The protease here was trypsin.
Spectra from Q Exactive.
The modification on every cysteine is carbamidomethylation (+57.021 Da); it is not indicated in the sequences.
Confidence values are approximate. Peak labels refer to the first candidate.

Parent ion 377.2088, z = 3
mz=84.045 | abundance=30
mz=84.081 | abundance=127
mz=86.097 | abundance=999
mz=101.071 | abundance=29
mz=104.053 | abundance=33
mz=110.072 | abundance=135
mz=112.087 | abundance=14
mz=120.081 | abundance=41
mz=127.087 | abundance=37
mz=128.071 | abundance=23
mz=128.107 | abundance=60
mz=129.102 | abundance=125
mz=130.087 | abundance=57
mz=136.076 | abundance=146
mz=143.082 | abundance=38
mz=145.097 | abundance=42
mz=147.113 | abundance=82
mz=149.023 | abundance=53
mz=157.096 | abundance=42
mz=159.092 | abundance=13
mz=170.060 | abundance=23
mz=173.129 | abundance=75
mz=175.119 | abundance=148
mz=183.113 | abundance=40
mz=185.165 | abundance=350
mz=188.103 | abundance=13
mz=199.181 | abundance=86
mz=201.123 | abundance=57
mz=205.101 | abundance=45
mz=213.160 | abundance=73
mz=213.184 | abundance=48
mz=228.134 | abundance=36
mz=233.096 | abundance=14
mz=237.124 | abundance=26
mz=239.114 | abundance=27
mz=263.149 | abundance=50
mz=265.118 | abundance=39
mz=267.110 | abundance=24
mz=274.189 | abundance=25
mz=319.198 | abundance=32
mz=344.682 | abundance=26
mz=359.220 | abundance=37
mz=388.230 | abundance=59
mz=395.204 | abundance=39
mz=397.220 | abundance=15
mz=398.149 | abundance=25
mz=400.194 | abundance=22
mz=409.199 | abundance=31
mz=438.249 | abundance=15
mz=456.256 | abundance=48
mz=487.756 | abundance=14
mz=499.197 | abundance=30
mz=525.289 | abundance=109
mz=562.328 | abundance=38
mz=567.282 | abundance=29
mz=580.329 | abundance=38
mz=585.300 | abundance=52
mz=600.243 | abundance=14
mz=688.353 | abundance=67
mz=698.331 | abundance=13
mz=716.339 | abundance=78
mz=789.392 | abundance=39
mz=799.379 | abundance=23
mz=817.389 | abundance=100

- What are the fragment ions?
  175.119 → y1 +R
274.189 → y2 +V
388.230 → y3 +N
525.289 → y4 +H
263.149 → y4^2+
688.353 → y5 +Y
344.682 → y5^2+
395.204 → y6^2+ +T
199.181 → a2
228.134 → int LN
237.124 → int TY-28
265.118 → int TY
86.097 → imm. L/I
110.072 → imm. H
112.087 → imm. R-17
136.076 → imm. Y

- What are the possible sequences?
  LLNTYHNVR (0.95)
Apparently also in the isolation window: VIVTMEHTAK [z=3] - y1 147.113, b2 213.160, y3 319.198, y4 456.256, y5 585.300, y6 716.339, y7 817.389